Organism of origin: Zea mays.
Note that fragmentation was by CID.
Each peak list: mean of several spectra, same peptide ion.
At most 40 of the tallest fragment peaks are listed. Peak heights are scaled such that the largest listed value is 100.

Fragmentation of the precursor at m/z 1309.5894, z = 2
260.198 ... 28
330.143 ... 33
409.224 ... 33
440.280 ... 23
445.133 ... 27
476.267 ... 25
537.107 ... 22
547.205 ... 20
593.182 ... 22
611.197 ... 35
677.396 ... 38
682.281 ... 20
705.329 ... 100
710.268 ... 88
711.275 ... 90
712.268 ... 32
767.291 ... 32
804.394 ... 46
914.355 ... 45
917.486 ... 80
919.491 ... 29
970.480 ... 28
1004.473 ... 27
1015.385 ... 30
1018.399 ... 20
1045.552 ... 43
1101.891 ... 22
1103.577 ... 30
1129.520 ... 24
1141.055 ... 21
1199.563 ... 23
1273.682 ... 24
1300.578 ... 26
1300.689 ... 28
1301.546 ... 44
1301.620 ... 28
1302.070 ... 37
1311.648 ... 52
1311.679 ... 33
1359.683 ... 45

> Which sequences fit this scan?
1) GGDMSYVGFTEDGAQWLVDNTDIK 0.99

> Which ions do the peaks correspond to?
y2 260.198, y4 476.267, y6 705.329, y7 804.394, y8 917.486, y9 1103.577, y12 1359.683, y18^2 1004.473, y20^2 1129.520, b6 611.197, b7 710.268, b8 767.291, b9 914.355, b10 1015.385, b6-18 593.182, a7 682.281, p-18^2 1300.578

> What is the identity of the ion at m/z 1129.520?
The ion y20^2 gives the peak at m/z 1129.520; it corresponds to the last 20 residues (SYVGFTEDGAQWLVDNTDIK), charge 2+.

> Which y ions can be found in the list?
y2, y4, y6, y7, y8, y9, y12, y18 and y20.

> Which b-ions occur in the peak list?
b6, b7, b8, b9 and b10.

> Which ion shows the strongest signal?
m/z 705.329 is identified as y6, representing the last 6 residues (DNTDIK), charge 1+.